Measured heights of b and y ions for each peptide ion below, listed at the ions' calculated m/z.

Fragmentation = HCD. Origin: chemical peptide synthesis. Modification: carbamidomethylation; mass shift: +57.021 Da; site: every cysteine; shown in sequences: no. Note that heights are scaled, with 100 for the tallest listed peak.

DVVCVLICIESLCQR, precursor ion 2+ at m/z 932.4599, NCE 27
175.119 3 y1
215.103 14 b2
303.178 7 y2
314.171 12 b3
463.208 33 y3
474.202 17 b4
573.270 28 b5
576.292 9 y4
663.324 32 y5
686.354 31 b6
792.367 33 y6
799.438 11 b7
905.451 19 y7
959.469 7 b8
1065.482 100 y8
1178.566 61 y9
1201.596 3 b10
1291.650 74 y10
1390.718 18 y11
1550.749 14 y12

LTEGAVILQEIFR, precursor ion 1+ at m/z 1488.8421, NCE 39
175.119 100 y1
215.139 29 b2
322.187 31 y2
344.182 7 b3
401.203 18 b4
435.271 57 y3
472.240 81 b5
564.314 17 y4
571.309 72 b6
684.393 21 b7
692.373 14 y5
797.477 6 b8
805.457 15 y6
918.541 11 y7
925.535 2 b9
1017.609 7 y8
1054.578 4 b10
1145.668 38 y10
1274.710 6 y11
1375.758 3 y12

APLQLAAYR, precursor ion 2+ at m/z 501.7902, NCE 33
169.097 85 b2
175.119 40 y1
282.181 28 b3
338.182 11 y2
361.203 5 y6++
409.219 24 y3
410.240 29 b4
417.745 5 y7++
466.272 97 y8++
480.257 100 y4
523.324 6 b5
593.341 91 y5
594.361 24 b6
721.399 90 y6
834.483 63 y7
931.536 8 y8

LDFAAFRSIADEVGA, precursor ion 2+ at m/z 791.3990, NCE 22
147.076 9 y2
229.118 7 b2
246.145 27 y3
375.187 5 y4
376.187 7 b3
447.224 7 b4
490.214 8 y5
518.261 8 b5
546.795 3 b10++
561.251 9 y6
604.309 13 b11++
665.329 5 b6
668.830 100 b12++
674.336 3 y7
677.344 4 y13++
718.364 49 b13++
746.875 19 b14++
761.368 5 y8
821.430 7 b7
908.462 4 b8
917.469 5 y9
1021.547 22 b9
1064.537 8 y10
1092.584 16 b10
1135.574 6 y11
1206.611 3 y12
1207.611 14 b11
1336.653 33 b12
1435.722 3 b13

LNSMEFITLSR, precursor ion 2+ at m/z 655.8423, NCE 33
175.119 13 y1
228.134 55 b2
262.151 15 y2
315.166 35 b3
375.235 13 y3
446.207 2 b4
476.283 55 y4
498.763 1 y8++
575.249 1 b5
589.367 46 y5
722.318 1 b6
736.435 84 y6
865.478 86 y7
996.518 39 y8
1083.550 100 y9
1197.593 17 y10

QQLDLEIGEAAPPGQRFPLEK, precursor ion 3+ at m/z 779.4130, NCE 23
147.113 3 y1
257.124 15 b2
276.155 1 y2
370.208 5 b3
485.235 2 b4
486.292 3 y4
487.775 1 y8++
536.301 3 y9++
584.827 78 y10++
598.320 2 b5
620.346 14 y11++
633.361 1 y5
655.864 15 y12++
720.386 12 y13++
727.362 3 b6
748.896 100 y14++
805.438 64 y15++
840.446 3 b7
869.960 52 y16++
925.973 1 b17++
926.502 23 y17++
974.500 1 b18++
984.015 33 y18++
1026.510 1 b9
1040.557 36 y19++
1071.595 4 y9
1095.563 1 b20++
1097.547 1 b10
1104.587 3 y20++
1168.647 16 y10
1239.684 1 y11
1310.722 1 y12
1496.786 1 y14

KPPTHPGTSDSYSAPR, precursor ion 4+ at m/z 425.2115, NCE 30
136.589 2 y2++
172.108 1 y3++
175.119 19 y1
226.155 6 b2
272.172 28 y2
297.156 3 y5++
343.209 19 y3
369.181 2 b11+++
430.241 100 y4
452.238 3 b9++
509.751 21 b10++
553.267 28 b11++
561.314 12 b5
593.304 9 y5

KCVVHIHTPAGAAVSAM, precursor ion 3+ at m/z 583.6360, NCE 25
150.058 69 y1
221.095 27 y2
308.127 16 y3
636.338 34 b12++
671.856 100 b13++
721.390 56 b14++
764.906 41 b15++
800.425 47 b16++

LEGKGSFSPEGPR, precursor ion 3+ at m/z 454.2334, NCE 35
165.100 5 y3++
175.119 51 y1
243.134 17 b2
272.172 22 y2
278.148 51 y5++
321.664 15 y6++
329.193 51 y3
458.236 41 y4
531.272 11 y10++
555.289 100 y5
559.783 13 y11++
572.304 6 b6
624.304 11 y12++
642.321 25 y6
789.389 11 y7
806.404 5 b8
876.421 7 y8
933.442 19 y9

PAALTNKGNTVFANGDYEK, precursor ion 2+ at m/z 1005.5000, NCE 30
147.113 15 y1
169.097 31 b2
240.134 100 b3
276.155 13 y2
353.218 38 b4
439.219 44 y3
454.266 19 b5
554.246 13 y4
568.309 19 b6
611.267 43 y5
696.404 24 b7
721.849 8 y13++
725.310 30 y6
796.347 37 y7
829.394 19 y15++
867.468 8 b9
885.936 14 y16++
921.455 27 y17++
943.416 80 y8
956.974 16 y18++
968.516 13 b10
1042.484 14 y9
1067.584 28 b11
1143.532 20 y10
1214.653 21 b12
1257.575 15 y11
1285.690 9 b13
1314.596 80 y12
1442.691 25 y13
1556.734 26 y14
1571.781 13 b16
1657.782 37 y15

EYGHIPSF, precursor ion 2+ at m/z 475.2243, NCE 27
166.086 100 y1
253.118 25 y2
293.113 1 b2
350.171 22 y3
463.255 3 y4
487.194 11 b4
600.278 19 b5
657.336 8 y6
697.330 3 b6

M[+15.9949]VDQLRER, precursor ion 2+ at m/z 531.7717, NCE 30
175.119 32 y1
247.111 5 b2
304.162 5 y2
351.206 100 y5++
408.720 10 y6++
458.254 5 y7++
460.263 2 y3
701.405 3 y5
759.382 2 b6
816.432 5 y6
888.424 10 b7